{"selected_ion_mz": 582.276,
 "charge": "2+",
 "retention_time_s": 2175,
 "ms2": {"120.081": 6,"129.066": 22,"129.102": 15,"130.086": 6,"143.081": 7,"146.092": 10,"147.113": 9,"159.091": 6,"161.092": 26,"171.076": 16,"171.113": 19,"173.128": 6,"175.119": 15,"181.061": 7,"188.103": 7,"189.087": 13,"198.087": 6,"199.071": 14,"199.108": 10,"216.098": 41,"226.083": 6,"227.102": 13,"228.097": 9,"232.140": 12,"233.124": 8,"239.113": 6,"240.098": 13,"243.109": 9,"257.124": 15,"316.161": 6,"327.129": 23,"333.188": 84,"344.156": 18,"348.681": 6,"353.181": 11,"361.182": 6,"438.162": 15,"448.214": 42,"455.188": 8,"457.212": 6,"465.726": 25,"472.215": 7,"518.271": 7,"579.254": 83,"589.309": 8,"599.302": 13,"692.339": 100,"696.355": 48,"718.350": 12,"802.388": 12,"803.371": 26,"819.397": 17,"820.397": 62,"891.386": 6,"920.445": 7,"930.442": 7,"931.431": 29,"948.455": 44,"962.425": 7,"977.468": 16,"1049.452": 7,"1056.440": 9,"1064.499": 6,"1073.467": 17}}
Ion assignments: 175.119 y1 +R, 232.140 y2 +G, 333.188 y3 +T, 448.214 y4 +D, 579.254 y5 +M, 692.339 y6 +L, 820.397 y7 +Q, 948.455 y8 +Q, 216.098 b2 +TN, 344.156 b3 +Q, 472.215 b4 +Q, 802.388 y7-18, 803.371 y7-17, 930.442 y8-18, 931.431 y8-17, 465.726 y8-18^2+, 198.087 b2-18, 199.071 b2-17, 327.129 b3-17, 455.188 b4-17, 188.103 a2, 316.161 a3, 243.109 internal-NQ, 257.124 internal-QQ
Proposed peptide: TNQQLMDTGR
Estimated confidence: 0.99
Calculated monoisotopic mass: 1162.5401 Da; Intensity explained: 60%; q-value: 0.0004; Observed mass: 1162.537 Da; Specificity: one end was not made by the enzyme; Order taken from the database: T1-N2

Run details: The biological material was derived from Marchantia polymorpha. Proteins were cut into peptides with trypsin. Spectra were acquired by HCD fragmentation; the instrument was Orbitrap Exploris 480.